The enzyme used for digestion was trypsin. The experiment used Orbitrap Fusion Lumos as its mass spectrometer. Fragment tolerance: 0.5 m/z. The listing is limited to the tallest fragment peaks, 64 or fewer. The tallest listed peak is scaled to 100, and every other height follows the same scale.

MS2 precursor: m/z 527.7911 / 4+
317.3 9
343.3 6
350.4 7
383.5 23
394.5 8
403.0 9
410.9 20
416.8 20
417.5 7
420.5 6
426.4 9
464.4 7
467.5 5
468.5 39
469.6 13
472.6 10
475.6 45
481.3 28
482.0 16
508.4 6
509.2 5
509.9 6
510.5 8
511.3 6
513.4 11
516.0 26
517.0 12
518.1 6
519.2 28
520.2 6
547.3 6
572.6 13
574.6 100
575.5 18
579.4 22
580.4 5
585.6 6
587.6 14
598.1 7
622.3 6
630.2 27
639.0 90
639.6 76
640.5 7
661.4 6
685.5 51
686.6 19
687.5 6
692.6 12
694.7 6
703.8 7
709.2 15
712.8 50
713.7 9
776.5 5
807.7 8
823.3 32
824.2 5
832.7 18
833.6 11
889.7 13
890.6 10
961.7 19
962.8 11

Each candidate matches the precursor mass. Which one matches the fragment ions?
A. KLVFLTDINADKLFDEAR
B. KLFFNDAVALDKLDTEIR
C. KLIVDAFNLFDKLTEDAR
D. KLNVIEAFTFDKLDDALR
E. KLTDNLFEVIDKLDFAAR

E.

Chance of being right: 0.99
Labelled peaks: {"317.3": "y(3)", "410.9": "y(7)^2", "464.4": "y(4)", "468.5": "y(8)^2", "475.6": "y(12)^3", "513.4": "y(13)^3", "572.6": "b(5)", "574.6": "y(10)^2", "579.4": "y(5)", "580.4": "y(5) 13C", "587.6": "b(10)^2", "630.2": "y(11)-H2O^2", "639.0": "y(11)^2", "685.5": "b(6)", "686.6": "b(6) 13C", "692.6": "y(6)", "709.2": "b(12)^2", "712.8": "y(12)^2", "823.3": "b(14)^2", "832.7": "b(7)", "833.6": "b(7) 13C", "961.7": "b(8)", "962.8": "b(8) 13C"}